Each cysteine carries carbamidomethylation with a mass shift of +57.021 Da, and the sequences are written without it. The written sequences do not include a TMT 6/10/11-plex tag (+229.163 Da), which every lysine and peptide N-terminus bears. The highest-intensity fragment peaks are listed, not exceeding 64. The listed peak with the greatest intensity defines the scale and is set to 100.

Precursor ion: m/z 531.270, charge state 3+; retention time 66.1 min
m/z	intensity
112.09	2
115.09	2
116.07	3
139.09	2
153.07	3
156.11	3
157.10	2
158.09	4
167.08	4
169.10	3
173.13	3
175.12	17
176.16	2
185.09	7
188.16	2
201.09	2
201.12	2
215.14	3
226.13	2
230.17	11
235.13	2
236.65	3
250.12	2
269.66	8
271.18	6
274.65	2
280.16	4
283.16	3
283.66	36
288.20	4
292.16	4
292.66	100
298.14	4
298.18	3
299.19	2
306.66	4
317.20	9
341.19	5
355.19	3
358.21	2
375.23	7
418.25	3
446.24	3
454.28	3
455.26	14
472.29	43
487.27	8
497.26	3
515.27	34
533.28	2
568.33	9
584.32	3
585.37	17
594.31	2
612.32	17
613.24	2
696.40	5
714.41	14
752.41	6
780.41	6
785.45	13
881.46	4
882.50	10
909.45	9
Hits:
- SES[Phospho]PPAELPSLR (0.99)
Mods: phosphorylation on S3
Molecular formula: C63[13C]4H112N16[15N]O25P
Monoisotopic mass: 1590.7857 Da
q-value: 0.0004
Protein match: E3 ubiquitin-protein ligase TRIP12 (TRIP12, Q14669)
Residues: 310-321
Measured neutral mass: 1590.788 Da
Labelled peaks:
112.09	2	R-NH3 immonium
115.09	2	?
116.07	3	?
139.09	2	?
153.07	3	?
156.11	3	?
157.10	2	internal PS-CO
158.09	4	y1-NH3
167.08	4	internal PS-H2O
169.10	3	internal PA
173.13	3	internal SL-CO
175.12	17	y1
176.16	2	?
185.09	7	internal PS
188.16	2	?
201.09	2	internal AE
201.12	2	internal SL
215.14	3	?
226.13	2	?
230.17	11	intact tag
235.13	2	?
236.65	3	y4^2+
250.12	2	?
269.66	8	?
271.18	6	y2-NH3
274.65	2	?
280.16	4	internal LPS-H2O
283.16	3	?
283.66	36	?
288.20	4	y2
292.16	4	?
292.66	100	?
298.14	4	internal PAE
298.18	3	internal LPS
299.19	2	?
306.66	4	?
317.20	9	b1
341.19	5	?
355.19	3	?
358.21	2	y3-NH3
375.23	7	y3
418.25	3	a2
446.24	3	b2
454.28	3	y4-H2O
455.26	14	y4-NH3
472.29	43	y4
487.27	8	?
497.26	3	?
515.27	34	b3-H3PO4
533.28	2	?
568.33	9	?
584.32	3	?
585.37	17	y5
594.31	2	?
612.32	17	b4-H3PO4
613.24	2	b3
696.40	5	y6-H2O
714.41	14	y6
752.41	6	?
780.41	6	b6-H3PO4
785.45	13	y7
881.46	4	?
882.50	10	y8
909.45	9	b7-H3PO4

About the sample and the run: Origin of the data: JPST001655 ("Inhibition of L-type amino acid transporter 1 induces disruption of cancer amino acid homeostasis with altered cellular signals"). Origin (species): Homo sapiens. Recorded for this sample: material: biliary tract cancer cells; strain: KKU-055; time: 30 min; extract: Fe(III)-IMAC phosphopeptide enrichment. The proteins were cleaved with trypsin. Data were collected on Q Exactive.